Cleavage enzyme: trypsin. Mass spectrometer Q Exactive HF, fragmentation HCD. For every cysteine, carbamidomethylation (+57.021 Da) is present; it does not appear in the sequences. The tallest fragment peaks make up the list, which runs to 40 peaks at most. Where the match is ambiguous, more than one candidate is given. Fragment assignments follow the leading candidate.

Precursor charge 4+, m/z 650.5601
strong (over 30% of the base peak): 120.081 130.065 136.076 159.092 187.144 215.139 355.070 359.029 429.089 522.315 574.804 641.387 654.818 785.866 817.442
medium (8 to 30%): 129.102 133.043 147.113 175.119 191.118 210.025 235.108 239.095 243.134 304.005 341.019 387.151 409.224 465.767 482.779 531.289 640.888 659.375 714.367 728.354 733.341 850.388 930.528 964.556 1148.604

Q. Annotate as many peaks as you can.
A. y1 +R 175.119, y4 +PHL 522.315, y5 +H 659.375, y7 +GT 817.442, y7++ 409.224, y8 +L 930.528, y8++ 465.767, y9++ +M 531.289, y10 +S 1148.604, y10++ 574.804, y11++ +C 654.818, y12++ +F 728.354, y13++ +D 785.866, y14++ +E 850.388, b2 +TL 215.139, b6 714.367, a2 187.144, int. IE 243.134, int. EEQ 387.151, immonium F 120.081, immonium C(cam) 133.043, immonium W 159.092

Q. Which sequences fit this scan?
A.
  TLIEEQWEDFCSMLGTHPHLR	high

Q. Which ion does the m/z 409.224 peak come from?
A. At m/z 409.224: y7++, corresponding to the last 7 residues (GTHPHLR), charge 2+.

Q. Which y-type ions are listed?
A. y1, y4, y5, y7, y8, y9, y10, y11, y12, y13 and y14.

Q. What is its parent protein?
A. NACHT, LRR and PYD domains-containing protein 5 (NLRP5, P59047), residues 764 to 784.